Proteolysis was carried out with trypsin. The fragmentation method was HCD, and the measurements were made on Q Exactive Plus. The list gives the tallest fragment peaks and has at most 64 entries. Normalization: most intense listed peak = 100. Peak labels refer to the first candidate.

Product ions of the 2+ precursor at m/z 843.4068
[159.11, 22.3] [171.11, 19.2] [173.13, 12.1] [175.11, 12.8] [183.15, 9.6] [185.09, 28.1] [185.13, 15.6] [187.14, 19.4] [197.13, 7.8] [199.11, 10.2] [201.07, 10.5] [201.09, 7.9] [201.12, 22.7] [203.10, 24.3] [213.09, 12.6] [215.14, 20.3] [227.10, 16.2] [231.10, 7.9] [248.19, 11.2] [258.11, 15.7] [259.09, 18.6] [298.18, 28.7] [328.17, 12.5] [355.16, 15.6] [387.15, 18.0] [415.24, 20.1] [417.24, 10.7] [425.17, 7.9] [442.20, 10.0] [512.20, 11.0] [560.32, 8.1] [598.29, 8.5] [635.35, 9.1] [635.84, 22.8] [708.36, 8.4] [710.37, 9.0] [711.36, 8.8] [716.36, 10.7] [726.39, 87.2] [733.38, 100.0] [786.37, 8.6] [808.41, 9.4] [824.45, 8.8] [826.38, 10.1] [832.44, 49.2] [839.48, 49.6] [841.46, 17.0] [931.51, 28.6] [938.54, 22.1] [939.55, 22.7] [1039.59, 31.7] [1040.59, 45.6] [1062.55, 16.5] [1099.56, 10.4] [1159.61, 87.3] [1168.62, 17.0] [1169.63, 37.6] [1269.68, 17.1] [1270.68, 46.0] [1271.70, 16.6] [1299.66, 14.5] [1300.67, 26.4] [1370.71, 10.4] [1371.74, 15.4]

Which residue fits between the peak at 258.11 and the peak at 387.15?
Observed 129.04, residue mass 129.04, matched to glutamate (E).

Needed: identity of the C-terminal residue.
Arginine, i.e. R.

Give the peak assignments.
185.13 y1 +R(+10.01) | 415.24 y3 +VM | 726.39 y6 +PVD | 839.48 y7 +I | 938.54 y8 +V | 1039.59 y9 +T | 1168.62 y10 +E | 1299.66 y11 +M | 258.11 b3 +GAE | 387.15 b4 +E | 708.36 y6-H2O | 939.55 y8 13C

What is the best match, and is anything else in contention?
* GAEEMETVIPVDVMR(+10.01), 99%

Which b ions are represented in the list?
b3 and b4.

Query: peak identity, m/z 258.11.
m/z: 258.11 | Ion: b3 | Description: the first 3 residues (GAE), charge 1+

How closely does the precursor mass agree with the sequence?
From the calculated m/z, 843.4093, an error of -2.9 ppm follows.

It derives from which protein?
Parkinson disease protein 7 (PARK7, Q99497), residues 13 to 27.